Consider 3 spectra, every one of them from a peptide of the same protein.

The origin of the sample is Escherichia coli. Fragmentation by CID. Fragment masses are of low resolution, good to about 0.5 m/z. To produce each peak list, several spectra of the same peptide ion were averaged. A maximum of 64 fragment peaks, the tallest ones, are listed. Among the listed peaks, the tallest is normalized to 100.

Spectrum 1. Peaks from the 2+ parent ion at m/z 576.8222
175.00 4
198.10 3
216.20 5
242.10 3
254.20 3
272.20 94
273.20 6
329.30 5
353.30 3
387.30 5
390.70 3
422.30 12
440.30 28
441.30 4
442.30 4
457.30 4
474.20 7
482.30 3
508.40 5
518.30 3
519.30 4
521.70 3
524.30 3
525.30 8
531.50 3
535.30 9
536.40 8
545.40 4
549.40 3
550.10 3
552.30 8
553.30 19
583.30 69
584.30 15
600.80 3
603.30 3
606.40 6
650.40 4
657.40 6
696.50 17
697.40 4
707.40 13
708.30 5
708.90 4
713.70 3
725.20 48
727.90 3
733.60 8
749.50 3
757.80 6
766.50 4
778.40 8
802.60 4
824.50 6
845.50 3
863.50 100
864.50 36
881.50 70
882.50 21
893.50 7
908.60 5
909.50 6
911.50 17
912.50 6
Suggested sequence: QLSQLPVDPR (firm, 99%)
Labelled peaks: b2 = 242.10 | y2-H2O = 254.20 | y2 = 272.20 | b3 = 329.30 | y3 = 387.30 | b4-NH3 = 440.30 | b4-NH3 13C = 441.30 | b4 = 457.30 | b5-H2O = 552.30 | b5-NH3 = 553.30 | y5 = 583.30 | y5 13C = 584.30 | b6-NH3 = 650.40 | y6 = 696.50 | y6 13C = 697.40 | b7-NH3 = 749.50 | b7 = 766.50 | y7 = 824.50 | b8-H2O = 863.50 | b8-H2O 13C = 864.50 | b8 = 881.50 | b8 13C = 882.50 | y8-H2O = 893.50 | y8 = 911.50 | y8 13C = 912.50

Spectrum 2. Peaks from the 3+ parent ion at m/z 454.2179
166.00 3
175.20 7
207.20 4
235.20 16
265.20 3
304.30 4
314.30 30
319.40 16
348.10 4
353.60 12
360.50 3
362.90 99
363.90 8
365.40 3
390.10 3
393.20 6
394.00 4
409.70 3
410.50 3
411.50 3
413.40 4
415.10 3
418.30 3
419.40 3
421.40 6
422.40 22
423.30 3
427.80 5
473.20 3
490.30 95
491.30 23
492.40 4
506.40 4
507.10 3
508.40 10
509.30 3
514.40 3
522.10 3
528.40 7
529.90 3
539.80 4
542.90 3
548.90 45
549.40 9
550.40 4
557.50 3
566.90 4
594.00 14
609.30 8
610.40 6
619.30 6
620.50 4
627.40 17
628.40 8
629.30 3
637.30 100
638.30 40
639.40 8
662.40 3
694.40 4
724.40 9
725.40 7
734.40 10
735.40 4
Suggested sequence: RTYSEPHWER (firm, 99%)
Labelled peaks: y1 = 175.20 | y2 = 304.30 | y4++ or y7+++ = 314.30 | b5++ = 319.40 | b8+++ or y5-H2O++ = 353.60 | y5++ = 362.90 | y3 = 490.30 | b4 = 508.40 | b4 13C = 509.30 | b9++ or y9-H2O++ = 594.00 | y4-H2O = 609.30 | y4 = 627.40 | y4 13C = 628.40 | b5 = 637.30 | b5 13C = 638.30 | y5 = 724.40 | b6 = 734.40 | b6 13C = 735.40

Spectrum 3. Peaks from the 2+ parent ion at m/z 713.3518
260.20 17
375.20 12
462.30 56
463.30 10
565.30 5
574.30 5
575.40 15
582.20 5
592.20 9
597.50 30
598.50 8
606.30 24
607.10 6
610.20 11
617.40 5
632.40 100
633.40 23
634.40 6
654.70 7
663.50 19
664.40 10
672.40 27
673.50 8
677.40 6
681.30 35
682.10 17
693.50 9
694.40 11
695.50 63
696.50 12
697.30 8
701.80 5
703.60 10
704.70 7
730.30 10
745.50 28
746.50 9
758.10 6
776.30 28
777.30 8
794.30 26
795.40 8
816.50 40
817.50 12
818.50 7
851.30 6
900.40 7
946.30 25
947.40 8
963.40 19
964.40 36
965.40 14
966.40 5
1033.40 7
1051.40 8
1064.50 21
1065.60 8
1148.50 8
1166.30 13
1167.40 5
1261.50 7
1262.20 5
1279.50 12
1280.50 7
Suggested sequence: VDM[Oxidation]TM[Oxidation]ALGLSDIK (firm, 99%)
Labelled peaks: y2 = 260.20 | y3 = 375.20 | y4 = 462.30 | y5 = 575.40 | a5 = 582.20 | b5-H2O = 592.20 | y11-H2O++ = 597.50 | y11++ = 606.30 | b5 = 610.20 | y6 = 632.40 | y6 13C = 633.40 | b6 = 681.30 | y7 = 745.50 | y7 13C = 746.50 | b7-H2O = 776.30 | b7-H2O 13C = 777.30 | b7 = 794.30 | b7 13C = 795.40 | y8 = 816.50 | y8 13C = 817.50 | b8 = 851.30 | b9-H2O or y9-NH3 = 946.30 | y9 = 963.40 | b9 = 964.40 | b9 13C = 965.40 | b10-H2O = 1033.40 | b10 = 1051.40 | y10 = 1064.50 | y10 13C = 1065.60 | b11-H2O = 1148.50 | b11 = 1166.30 | b11 13C = 1167.40 | b12-H2O = 1261.50 | b12 = 1279.50 | b12 13C = 1280.50

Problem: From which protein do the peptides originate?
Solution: ATP-dependent RNA helicase HrpA (hrpA, P43329).

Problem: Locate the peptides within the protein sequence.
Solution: QLSQLPVDPR (492-501), RTYSEPHWER (702-711), VDMTMALGLSDIK (1174-1186).

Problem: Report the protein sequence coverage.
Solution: Covered: 33 of 1300 residues = 3%.